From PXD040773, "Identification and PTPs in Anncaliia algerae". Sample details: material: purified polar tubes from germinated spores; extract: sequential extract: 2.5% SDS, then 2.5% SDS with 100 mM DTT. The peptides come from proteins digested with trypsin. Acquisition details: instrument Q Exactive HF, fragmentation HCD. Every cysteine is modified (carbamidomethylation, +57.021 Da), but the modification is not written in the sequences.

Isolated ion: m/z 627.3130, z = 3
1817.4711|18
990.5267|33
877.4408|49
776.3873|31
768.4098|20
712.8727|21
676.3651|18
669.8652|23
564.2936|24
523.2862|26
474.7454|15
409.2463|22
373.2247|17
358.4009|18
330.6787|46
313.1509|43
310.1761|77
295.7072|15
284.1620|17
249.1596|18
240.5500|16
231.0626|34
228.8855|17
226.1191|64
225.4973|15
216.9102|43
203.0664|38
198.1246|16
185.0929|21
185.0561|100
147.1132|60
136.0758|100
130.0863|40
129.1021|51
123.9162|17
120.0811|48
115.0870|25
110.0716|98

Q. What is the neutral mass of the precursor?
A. First m/z − 1.00728, then × 3: 1878.917 Da.

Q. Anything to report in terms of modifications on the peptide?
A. No modifications to list.

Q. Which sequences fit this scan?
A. DDPQSPIHLTGFYVYK
Confidence in the match: 0.99

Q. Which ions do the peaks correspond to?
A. 136.08 is imm(Y), 110.07 is imm(H), 310.18 is y_2, 226.12 is int. PQ, 147.11 is y_1, 129.10 is y_1-H2O, 877.44 is y_7, 120.08 is imm(F), 313.15 is int. PQS, 130.09 is y_1-NH3, 203.07 is a_2, 231.06 is b_2, 990.53 is y_8, 776.39 is y_6, 523.29 is int. PQSPI, 564.29 is y_9++, 409.25 is y_3, 712.87 is y_12++, 185.09 is int. SP, 768.41 is y_13-NH3++, 198.12 is int. PQ-CO